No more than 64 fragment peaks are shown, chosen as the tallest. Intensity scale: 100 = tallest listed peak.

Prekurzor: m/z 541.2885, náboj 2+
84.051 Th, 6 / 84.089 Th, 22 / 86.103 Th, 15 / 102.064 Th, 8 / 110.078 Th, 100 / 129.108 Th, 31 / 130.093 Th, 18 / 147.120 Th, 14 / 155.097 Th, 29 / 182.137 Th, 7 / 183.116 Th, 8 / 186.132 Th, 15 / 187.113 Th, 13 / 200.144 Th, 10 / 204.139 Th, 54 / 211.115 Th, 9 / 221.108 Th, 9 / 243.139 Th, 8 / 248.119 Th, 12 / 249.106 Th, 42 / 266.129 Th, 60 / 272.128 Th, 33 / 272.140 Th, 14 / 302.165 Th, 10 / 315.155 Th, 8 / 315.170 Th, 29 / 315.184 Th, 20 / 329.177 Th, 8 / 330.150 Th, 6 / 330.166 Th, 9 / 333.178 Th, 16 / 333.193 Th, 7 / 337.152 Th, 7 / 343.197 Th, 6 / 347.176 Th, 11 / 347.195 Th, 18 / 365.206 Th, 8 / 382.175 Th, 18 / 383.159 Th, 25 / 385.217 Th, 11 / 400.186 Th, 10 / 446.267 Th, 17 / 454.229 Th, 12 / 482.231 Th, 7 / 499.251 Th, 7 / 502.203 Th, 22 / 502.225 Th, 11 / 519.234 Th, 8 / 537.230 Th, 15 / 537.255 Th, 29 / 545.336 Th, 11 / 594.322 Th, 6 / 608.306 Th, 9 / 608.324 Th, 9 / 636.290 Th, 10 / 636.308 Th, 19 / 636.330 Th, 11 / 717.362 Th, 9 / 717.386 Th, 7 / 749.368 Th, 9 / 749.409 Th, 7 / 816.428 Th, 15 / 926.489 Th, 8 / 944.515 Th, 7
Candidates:
1. HQVGDVLEGK (0.95)
Modified residues: none
Formula: C46H76N14O16
Monoisotopic mass: 1080.5564 Da
Error: +5.6 ppm
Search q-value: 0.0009
Measured neutral mass: 1080.562 Da
Explained peaks: b2 266.13, y2 204.14, y3-H2O 315.17, y4 446.27, y3 333.18, y2-NH3 187.11, b2-H2O 248.12, y5 545.34, b5-H2O 519.23, y9 944.52, b7 749.41, y7 717.39

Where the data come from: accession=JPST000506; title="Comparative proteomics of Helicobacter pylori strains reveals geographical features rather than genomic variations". Conditions of this sample: organism: Helicobacter pylori. Proteolysis: trypsin.